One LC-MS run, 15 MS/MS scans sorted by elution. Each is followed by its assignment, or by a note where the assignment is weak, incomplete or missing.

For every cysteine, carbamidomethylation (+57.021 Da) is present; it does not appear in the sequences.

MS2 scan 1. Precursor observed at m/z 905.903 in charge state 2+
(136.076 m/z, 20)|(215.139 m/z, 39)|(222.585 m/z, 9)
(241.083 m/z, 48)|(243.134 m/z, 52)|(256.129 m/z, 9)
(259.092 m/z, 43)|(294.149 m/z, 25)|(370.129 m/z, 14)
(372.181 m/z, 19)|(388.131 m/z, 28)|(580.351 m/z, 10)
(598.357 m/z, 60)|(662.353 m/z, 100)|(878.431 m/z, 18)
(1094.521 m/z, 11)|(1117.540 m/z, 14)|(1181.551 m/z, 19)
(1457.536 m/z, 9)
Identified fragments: a2 at 215.139; internal-EE-H2O at 241.083; b2 at 243.134; internal-PGT at 256.129; internal-EE at 259.092; y2 at 294.149; b3 at 372.181; y6-CH4SO at 598.357; y6 at 662.353; y8 at 878.431; y10 at 1094.521; y11-CH4SO at 1117.540; y11 at 1181.551
Plausible peptides: {"IEEEESSESEPGTIM[+15.9949]K": "90%"}
Protein: Serine/threonine-protein kinase StkP (stkP, Q97PA9)
Taxon: Streptococcus pneumoniae

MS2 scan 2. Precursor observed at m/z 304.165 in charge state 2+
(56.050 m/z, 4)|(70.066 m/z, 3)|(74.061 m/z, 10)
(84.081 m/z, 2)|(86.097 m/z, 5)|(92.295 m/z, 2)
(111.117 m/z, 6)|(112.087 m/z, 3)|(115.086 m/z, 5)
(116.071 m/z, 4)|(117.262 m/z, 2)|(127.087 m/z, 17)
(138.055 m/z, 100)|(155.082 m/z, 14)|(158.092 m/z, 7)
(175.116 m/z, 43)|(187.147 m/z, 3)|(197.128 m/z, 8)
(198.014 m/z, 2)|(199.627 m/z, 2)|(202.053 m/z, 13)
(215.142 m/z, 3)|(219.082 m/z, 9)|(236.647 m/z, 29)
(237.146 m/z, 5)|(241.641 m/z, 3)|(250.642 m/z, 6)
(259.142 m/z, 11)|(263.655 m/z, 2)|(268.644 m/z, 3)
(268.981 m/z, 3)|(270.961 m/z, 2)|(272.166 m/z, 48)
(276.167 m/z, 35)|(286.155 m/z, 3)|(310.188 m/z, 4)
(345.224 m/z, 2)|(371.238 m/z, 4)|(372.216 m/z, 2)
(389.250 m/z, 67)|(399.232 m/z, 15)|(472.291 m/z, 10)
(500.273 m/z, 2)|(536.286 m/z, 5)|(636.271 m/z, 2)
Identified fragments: none made
Plausible peptides: none found

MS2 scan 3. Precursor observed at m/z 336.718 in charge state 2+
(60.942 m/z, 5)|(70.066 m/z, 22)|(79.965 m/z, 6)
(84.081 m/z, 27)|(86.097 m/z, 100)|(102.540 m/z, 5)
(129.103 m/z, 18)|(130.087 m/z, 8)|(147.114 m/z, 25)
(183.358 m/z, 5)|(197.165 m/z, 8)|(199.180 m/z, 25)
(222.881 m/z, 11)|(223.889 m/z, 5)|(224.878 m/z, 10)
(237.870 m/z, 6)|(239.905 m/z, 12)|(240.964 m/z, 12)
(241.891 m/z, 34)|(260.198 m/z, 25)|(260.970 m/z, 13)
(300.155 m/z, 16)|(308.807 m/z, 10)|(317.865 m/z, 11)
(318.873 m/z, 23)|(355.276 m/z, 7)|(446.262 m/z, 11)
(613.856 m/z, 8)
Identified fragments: none made
Plausible peptides: unknown

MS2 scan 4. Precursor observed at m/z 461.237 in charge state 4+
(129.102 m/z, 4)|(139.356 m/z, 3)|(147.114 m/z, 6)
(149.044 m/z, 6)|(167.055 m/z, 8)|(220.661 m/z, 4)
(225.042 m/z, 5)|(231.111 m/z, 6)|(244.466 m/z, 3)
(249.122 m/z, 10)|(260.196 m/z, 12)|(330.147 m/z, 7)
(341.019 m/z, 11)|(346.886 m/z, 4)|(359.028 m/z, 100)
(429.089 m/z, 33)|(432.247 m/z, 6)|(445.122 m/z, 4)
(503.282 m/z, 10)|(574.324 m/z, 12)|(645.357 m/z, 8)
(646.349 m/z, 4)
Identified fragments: none made
Plausible peptides: no confident match

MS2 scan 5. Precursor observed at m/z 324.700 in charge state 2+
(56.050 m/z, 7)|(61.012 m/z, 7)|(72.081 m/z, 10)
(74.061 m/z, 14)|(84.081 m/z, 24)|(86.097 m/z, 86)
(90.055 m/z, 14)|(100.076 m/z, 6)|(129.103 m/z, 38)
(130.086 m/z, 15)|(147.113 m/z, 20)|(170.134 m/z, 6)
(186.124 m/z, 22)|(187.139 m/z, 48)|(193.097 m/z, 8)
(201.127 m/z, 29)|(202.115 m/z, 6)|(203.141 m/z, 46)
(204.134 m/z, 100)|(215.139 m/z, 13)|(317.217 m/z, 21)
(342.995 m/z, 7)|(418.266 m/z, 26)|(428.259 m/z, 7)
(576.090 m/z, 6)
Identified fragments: none made
Plausible peptides: unidentified

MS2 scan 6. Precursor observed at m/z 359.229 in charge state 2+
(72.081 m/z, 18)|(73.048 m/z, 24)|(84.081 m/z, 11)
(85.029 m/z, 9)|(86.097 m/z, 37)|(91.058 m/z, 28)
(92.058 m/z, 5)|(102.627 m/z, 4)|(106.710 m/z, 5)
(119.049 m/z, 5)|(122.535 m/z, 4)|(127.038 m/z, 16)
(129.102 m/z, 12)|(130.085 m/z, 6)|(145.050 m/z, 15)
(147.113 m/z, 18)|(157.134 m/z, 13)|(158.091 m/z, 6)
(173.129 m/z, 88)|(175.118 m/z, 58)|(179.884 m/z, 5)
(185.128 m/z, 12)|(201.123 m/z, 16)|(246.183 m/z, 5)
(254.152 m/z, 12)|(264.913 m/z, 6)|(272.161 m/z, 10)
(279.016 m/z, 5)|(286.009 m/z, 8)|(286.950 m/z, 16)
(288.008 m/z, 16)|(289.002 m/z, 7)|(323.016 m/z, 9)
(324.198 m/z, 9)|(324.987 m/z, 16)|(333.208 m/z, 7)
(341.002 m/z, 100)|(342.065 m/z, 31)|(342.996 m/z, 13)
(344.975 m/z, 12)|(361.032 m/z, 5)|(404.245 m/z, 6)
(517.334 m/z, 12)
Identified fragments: V immonium at 72.081; K-NH3 immonium at 84.081; L/I immonium at 86.097; y1-H2O at 129.102; y1-NH3 at 130.085; y1 at 147.113; a2 at 173.129; b2 at 201.123; y2 at 246.183; internal-LAS-H2O at 254.152; internal-LAS at 272.161; y3 at 333.208; y4 at 404.245; y5 at 517.334
Plausible peptides: {"SLLASVK": "85%"}
Protein: Competence-induced protein Ccs50 (ccs50, A0A0H2URR5)
Taxon: Streptococcus pneumoniae

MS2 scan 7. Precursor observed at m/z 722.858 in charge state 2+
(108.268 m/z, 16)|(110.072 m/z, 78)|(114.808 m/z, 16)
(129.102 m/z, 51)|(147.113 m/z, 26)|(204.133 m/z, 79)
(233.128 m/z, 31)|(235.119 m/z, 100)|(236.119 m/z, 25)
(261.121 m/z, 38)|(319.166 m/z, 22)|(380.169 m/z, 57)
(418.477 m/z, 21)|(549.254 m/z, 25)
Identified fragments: H immonium at 110.072; y1-H2O at 129.102; y1 at 147.113; y2 at 204.133; internal-PY-CO at 233.128; b2 at 235.119; internal-PY at 261.121; y3 at 319.166; b3-H2O at 380.169; y5 at 549.254
Plausible peptides: {"HPYINASLTEDGK": "90%"}
Protein: Acetoin dehydrogenase complex, E2 component, dihydrolipoamide acetyltransferase (SP_1162, A0A0H2UQ85)
Taxon: Streptococcus pneumoniae

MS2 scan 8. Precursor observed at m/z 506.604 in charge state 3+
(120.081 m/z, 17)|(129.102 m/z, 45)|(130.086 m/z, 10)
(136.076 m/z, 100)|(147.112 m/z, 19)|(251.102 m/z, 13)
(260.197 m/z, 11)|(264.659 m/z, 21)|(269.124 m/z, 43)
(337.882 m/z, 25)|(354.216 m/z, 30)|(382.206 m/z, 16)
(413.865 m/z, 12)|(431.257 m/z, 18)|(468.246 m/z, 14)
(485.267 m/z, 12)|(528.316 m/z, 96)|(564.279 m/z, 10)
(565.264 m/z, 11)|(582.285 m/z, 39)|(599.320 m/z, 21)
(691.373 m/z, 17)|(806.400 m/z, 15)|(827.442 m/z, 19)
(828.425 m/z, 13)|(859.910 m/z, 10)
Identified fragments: y1-H2O at 129.102; y1-NH3 at 130.086; Y immonium at 136.076; y1 at 147.112; y2 at 260.197; y5++ at 264.659; internal-PGN at 269.124; internal-PGNI at 382.206; y4 at 431.257; b4-NH3 at 468.246; b4 at 485.267; y5 at 528.316; b10-NH3++ at 564.279; b5-NH3 at 582.285; b5 at 599.320; y6 at 691.373; y7 at 806.400; b7 at 827.442
Plausible peptides: {"KIENNLDYPGNIK": "99%"}
Protein: Ribonuclease Y (rny, P67282)
Taxon: Streptococcus pneumoniae

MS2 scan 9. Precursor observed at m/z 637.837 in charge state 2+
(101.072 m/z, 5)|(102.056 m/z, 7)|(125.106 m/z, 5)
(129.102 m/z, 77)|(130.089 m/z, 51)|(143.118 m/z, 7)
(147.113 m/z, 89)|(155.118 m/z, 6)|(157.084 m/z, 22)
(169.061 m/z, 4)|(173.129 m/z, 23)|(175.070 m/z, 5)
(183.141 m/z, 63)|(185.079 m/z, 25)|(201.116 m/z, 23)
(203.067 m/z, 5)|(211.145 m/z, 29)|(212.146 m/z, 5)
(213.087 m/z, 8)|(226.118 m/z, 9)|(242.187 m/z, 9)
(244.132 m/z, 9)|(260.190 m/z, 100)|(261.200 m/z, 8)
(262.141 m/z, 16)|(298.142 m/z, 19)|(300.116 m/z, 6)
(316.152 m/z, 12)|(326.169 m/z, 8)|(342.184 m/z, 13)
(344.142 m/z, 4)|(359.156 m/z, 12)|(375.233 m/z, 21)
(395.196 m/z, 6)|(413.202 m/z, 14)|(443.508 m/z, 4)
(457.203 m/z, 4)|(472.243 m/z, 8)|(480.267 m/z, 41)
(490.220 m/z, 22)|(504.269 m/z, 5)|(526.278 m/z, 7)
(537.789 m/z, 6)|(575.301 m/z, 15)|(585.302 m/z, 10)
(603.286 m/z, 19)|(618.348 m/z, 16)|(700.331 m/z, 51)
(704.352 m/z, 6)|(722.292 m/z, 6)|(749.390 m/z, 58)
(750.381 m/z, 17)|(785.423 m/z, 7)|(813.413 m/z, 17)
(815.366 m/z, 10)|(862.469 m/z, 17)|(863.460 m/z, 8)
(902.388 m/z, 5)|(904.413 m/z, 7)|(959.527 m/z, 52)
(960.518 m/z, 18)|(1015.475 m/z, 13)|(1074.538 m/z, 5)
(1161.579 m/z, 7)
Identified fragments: y1-H2O at 129.102; y1 at 147.113; a2 at 173.129; y2-H2O at 242.187; b3-H2O at 298.142; b3 at 316.152; internal-DPI at 326.169; internal-PIM at 342.184; internal-KDD at 359.156; b4-H2O at 395.196; b4 at 413.202; y4-H2O at 472.243; y8++ at 480.267; b5 at 526.278; y9++ at 537.789; y5 at 618.348; internal-PIMKDD at 700.331; y6 at 749.390; b7 at 785.423; y7 at 862.469; y8 at 959.527; b9 at 1015.475; y9 at 1074.538; y10 at 1161.579
Plausible peptides: {"LSDPIMKDDIK": "99%"}
Protein: Sugar ABC transporter, sugar-binding protein (rafE, A0A0H2URJ7)
Taxon: Streptococcus pneumoniae

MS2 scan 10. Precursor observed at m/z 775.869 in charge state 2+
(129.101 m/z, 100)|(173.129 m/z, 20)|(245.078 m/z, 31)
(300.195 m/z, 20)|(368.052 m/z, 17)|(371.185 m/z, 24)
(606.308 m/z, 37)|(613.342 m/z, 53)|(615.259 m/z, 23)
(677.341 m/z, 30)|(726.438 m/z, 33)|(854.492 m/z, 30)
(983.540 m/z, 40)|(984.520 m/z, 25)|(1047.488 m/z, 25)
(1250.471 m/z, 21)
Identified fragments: b2 at 245.078; y6 at 606.308; y7-CH4SO at 613.342; y7 at 677.341
Plausible peptides: {"EDMKEQLAGLM[+15.9949]GGR": "60%"}

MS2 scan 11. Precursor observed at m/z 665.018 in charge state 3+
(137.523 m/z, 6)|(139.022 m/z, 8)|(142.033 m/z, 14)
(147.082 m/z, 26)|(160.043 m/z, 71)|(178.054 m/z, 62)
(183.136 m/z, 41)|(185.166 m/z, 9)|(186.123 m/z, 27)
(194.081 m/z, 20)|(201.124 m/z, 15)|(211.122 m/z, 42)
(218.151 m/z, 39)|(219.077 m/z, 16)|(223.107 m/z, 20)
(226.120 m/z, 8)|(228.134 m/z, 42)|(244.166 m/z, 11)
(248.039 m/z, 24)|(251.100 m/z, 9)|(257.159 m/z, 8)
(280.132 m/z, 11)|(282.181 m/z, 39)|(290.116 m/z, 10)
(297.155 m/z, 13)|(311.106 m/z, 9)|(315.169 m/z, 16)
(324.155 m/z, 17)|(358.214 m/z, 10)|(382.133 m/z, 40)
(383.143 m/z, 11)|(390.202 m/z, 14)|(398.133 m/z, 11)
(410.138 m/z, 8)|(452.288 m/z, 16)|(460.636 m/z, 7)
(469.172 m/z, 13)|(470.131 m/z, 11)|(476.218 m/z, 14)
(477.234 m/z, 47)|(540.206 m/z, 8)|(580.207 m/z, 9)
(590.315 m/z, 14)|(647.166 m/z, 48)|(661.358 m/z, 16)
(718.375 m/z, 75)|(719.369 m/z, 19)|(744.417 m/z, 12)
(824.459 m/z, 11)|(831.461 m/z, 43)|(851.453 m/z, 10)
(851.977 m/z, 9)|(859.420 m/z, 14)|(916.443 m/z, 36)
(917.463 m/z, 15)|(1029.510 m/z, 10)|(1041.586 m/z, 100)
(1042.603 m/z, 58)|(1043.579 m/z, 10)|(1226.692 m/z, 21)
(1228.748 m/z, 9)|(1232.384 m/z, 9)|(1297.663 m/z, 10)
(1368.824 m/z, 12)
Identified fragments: y2-NH3 at 201.124; y2 at 218.151; b2 at 228.134; internal-M[+15.9949]AA at 290.116; b3-H2O at 297.155; b3 at 315.169; y4 at 390.202; internal-PIIGA at 452.288; y5 at 477.234; y6 at 590.315; y7 at 661.358; y8 at 718.375; y9 at 831.461; y11 at 1041.586; y13 at 1226.692
Plausible peptides: {"VQSYM[+15.9949]AAGKPIIGAISGDAK": "99%"}
Protein: Capsular polysaccharide biosynthesis protein Cps4F (cps4F, A0A0H2UNL7)
Taxon: Streptococcus pneumoniae

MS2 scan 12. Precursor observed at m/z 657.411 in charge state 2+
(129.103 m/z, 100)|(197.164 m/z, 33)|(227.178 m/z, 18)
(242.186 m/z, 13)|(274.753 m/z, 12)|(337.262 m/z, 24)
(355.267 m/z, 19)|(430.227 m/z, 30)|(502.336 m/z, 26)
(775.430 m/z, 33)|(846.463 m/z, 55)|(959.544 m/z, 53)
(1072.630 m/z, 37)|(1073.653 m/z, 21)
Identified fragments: b2 at 242.186; b3-H2O at 337.262; b3 at 355.267; y4 at 502.336; y7 at 775.430; y8 at 846.463; y9 at 959.544; y10 at 1072.630
Plausible peptides: {"KLILATGDTLIR": "90%"}
Protein: Cd(2+)-exporting ATPase (SP_2101, A0A0H2US09)
Taxon: Streptococcus pneumoniae

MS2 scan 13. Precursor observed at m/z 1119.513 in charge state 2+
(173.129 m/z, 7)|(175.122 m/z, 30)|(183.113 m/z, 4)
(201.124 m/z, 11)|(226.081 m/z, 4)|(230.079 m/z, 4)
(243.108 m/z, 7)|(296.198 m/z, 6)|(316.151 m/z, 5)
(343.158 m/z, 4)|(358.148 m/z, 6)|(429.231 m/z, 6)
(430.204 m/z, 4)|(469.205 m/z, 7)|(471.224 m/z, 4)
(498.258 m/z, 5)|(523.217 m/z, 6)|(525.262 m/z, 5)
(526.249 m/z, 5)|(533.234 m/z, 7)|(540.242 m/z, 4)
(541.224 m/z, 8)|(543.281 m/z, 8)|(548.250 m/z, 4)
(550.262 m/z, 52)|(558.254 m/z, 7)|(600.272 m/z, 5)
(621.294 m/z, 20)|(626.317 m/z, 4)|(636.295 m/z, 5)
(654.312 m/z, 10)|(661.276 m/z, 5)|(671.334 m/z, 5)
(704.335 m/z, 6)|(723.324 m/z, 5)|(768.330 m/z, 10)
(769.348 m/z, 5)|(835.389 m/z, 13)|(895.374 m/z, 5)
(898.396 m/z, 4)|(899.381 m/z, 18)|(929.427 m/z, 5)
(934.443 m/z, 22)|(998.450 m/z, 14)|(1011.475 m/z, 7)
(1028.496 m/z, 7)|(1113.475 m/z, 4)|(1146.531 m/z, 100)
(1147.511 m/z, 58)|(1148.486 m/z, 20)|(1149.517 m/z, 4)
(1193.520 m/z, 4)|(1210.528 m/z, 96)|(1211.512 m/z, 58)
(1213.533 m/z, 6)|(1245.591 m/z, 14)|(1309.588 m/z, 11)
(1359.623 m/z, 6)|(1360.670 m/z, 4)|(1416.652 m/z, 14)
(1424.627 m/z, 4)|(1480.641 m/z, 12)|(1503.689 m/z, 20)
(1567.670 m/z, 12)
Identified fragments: a2 at 173.129; b2-H2O at 183.113; b2 at 201.124; internal-NQ at 243.108; b3-H2O at 296.198; internal-SLD at 316.151; internal-LDN at 343.158; b4 at 429.231; b5-H2O at 525.262; b5-NH3 at 526.249; y4-NH3 at 533.234; b5 at 543.281; y4 at 550.262; y5 at 621.294; b6-NH3 at 654.312; b6 at 671.334; y6-CH4SO at 704.335; y6 at 768.330; y7 at 899.381; b9 at 929.427; y8-CH4SO at 934.443; y8 at 998.450; b10-NH3 at 1011.475; b10 at 1028.496; y9 at 1113.475; y10-NH3 at 1193.520; y10 at 1210.528; y11-CH4SO at 1245.591; y11 at 1309.588; y13-CH4SO at 1416.652; y13 at 1480.641; y14-CH4SO at 1503.689; y14 at 1567.670
Plausible peptides: {"LSLDNQSGNVPDVMM[+15.9949]APYDR": "95%", "LSLDNQSGNVPDVM[+15.9949]MAPYDR": "5%"}
Localization is not certain.
Protein: Maltooligosaccharide ABC transporter solute-binding lipoprotein (malX, P59213)
Taxon: Streptococcus pneumoniae

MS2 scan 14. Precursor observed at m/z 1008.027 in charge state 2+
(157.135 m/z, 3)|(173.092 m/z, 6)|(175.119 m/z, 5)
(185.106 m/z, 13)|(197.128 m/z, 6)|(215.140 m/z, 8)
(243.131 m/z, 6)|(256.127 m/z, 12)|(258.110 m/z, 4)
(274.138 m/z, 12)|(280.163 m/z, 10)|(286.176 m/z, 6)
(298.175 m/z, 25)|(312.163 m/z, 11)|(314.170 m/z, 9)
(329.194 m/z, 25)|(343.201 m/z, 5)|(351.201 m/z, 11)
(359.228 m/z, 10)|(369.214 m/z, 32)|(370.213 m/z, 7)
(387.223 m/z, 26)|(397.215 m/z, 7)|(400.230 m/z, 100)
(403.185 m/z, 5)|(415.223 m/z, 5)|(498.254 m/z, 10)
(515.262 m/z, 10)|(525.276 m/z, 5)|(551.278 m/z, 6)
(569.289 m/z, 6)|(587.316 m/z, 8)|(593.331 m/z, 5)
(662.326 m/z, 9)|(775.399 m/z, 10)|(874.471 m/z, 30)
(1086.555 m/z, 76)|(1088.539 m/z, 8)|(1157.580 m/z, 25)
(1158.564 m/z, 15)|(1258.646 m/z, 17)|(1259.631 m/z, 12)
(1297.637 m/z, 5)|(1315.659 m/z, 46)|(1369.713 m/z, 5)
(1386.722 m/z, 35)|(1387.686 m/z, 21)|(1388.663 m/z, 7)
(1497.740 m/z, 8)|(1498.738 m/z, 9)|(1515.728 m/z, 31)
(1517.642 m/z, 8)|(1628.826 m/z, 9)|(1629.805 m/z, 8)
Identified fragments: internal-TA at 173.092; y1 at 175.119; b2-H2O at 197.128; b2 at 215.140; internal-IE at 243.131; internal-TTA-H2O at 256.127; internal-EAG at 258.110; internal-TTA at 274.138; internal-TAI at 286.176; b3-H2O at 298.175; y3-NH3 at 312.163; internal-AIE at 314.170; y3 at 329.194; a4 at 359.228; b4-H2O at 369.214; b4 at 387.223; y4 at 400.230; y5 at 515.262; y6 at 662.326; y7 at 775.399; y8 at 874.471; y10 at 1086.555; y11 at 1157.580; y12 at 1258.646; y13-H2O at 1297.637; y13 at 1315.659; y14 at 1386.722; y15-H2O at 1497.740; y15-NH3 at 1498.738; y15 at 1515.728; y16 at 1628.826
Plausible peptides: {"ITTAIEAGTAPDVLFDAPGR": "99%"}
Protein: Sugar ABC transporter, sugar-binding protein (SP_1683, A0A0H2URD1)
Taxon: Streptococcus pneumoniae

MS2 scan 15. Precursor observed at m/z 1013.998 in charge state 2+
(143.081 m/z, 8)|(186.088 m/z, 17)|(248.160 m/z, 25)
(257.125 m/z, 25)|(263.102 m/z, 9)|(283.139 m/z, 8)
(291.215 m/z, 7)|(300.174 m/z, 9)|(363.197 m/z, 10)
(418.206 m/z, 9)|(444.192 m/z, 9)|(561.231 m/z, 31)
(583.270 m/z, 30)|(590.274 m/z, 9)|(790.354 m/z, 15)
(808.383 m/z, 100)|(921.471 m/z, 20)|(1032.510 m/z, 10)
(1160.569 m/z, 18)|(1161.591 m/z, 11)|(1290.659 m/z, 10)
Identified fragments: b2 at 143.081; internal-AN at 186.088; y2 at 248.160; b3 at 257.125; internal-DF at 263.102; internal-PQG at 283.139; internal-PQGYD at 561.231; y5 at 583.270; y7 at 808.383; y8 at 921.471; y11 at 1290.659
Plausible peptides: {"AANADFFIQQLPQGYDTK": "90%"}
Protein: ABC transporter, ATP-binding/permease protein (SP_1357, A0A0H2UQN6)
Taxon: Streptococcus pneumoniae

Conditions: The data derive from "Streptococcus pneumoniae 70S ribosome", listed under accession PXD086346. The sample analysed here came from Streptococcus pneumoniae TIGR4. The study checks for ribosomal protein bL27 and its N-terminal processing in purified 70S ribosomes of Streptococcus pneumoniae. Ribosomes from wild-type TIGR4 are compared with those from a TIGR4 mutant lacking the Prp protease, one run each. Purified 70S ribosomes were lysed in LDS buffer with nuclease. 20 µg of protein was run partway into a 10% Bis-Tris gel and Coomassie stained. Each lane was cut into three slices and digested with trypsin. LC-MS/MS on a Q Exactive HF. Experimental condition: strain: TIGR4; material: purified 70S ribosome; genotype: wild type; extract: in-gel trypsin digest, three gel slices. Proteolysis was carried out with trypsin. The instrument used was Q Exactive HF.